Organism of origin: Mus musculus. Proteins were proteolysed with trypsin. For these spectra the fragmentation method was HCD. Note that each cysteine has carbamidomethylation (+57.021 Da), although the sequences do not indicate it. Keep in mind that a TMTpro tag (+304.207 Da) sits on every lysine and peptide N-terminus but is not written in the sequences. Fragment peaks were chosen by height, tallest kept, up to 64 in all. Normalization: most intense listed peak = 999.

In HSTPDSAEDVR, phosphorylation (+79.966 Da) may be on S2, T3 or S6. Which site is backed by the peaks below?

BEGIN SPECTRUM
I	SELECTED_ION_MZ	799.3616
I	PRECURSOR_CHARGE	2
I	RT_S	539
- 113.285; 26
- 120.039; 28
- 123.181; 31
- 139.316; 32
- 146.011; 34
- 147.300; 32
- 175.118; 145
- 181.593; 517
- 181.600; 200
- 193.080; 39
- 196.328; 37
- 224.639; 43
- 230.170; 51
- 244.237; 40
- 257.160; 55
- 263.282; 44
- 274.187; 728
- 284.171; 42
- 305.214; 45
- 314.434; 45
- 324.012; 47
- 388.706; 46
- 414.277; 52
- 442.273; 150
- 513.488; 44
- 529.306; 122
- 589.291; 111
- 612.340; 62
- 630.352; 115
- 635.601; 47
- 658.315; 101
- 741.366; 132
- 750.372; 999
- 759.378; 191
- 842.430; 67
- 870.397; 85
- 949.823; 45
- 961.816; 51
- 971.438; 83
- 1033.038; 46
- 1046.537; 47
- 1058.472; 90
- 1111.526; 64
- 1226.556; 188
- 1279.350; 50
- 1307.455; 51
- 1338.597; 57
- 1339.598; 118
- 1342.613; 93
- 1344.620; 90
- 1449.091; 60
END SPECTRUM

The modification must be on S6, not on T3, to fit b3 at 630.352 and b5 at 842.430. Supporting ion data: b2 at 529.306, b3 at 630.352 and b5 at 842.430. Fit: S6, not S2. The modification is on S6: HSTPDS[Phospho]AEDVR.

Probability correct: 0.99
Peak assignments: 175.118 (y1), 274.187 (y2), 589.291 (y5), 442.273 (b1), 529.306 (b2), 630.352 (b3), 842.430 (b5), 257.160 (y2-17), 658.315 (y6-98), 870.397 (y8-98), 971.438 (y9-98), 1058.472 (y10-98), 612.340 (b3-18), 1111.526 (b8-98), 1226.556 (b9-98), 414.277 (a1), 750.372 (prec-98^2), 305.214 (whole tag)